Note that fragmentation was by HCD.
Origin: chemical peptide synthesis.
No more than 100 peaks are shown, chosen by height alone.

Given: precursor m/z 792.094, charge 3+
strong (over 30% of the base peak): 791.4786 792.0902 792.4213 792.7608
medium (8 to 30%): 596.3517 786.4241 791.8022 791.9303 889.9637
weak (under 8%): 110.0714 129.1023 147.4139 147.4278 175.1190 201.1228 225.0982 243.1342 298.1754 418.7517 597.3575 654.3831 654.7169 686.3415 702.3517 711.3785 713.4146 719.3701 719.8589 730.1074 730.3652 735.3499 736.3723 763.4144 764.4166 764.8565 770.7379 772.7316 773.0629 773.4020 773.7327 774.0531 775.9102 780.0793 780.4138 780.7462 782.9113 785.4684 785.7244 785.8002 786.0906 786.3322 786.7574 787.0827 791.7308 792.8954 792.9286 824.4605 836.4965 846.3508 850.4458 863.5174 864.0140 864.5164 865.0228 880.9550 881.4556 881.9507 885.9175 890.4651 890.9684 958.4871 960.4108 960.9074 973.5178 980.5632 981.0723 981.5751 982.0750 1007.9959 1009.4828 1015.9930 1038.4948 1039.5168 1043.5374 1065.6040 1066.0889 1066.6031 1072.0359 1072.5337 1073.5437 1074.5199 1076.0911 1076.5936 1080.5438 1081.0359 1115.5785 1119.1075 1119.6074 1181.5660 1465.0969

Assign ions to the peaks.
175.1190 → y1 +R
596.3517 → y6
711.3785 → y7 +D
824.4605 → y8 +L
1065.6040 → y11 +GAL
1119.1075 → y22++
225.0982 → b2 +HS
1009.4828 → b9
1181.5660 → b11 +TA
719.3701 → b14++ +KGA
775.9102 → b15++ +L
889.9637 → b17++ +LD
735.3499 → b7-NH3
880.9550 → b17-H2O++
881.4556 → b17-NH3++
958.4871 → b19-NH3++
786.0906 → prec-H2O+++
786.4241 → prec-NH3+++
792.0902 → prec+++
110.0714 → H immonium
597.3575 → y6 M+1
786.7574 → prec-NH3+++ M+1
792.4213 → prec+++ M+1
792.7608 → prec+++ M+2
881.9507 → b17-NH3++ M+1
890.4651 → b17++ M+1
890.9684 → b17++ M+2
1066.6031 → y11 M+1
1119.6074 → y22++ M+1

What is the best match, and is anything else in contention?
HSTLNQAWATAKGALLDPGPLGR
Confidence: 0.99

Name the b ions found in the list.
b2, b9, b11, b14, b15 and b17.

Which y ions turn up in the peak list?
y1, y6, y7, y8, y11 and y22.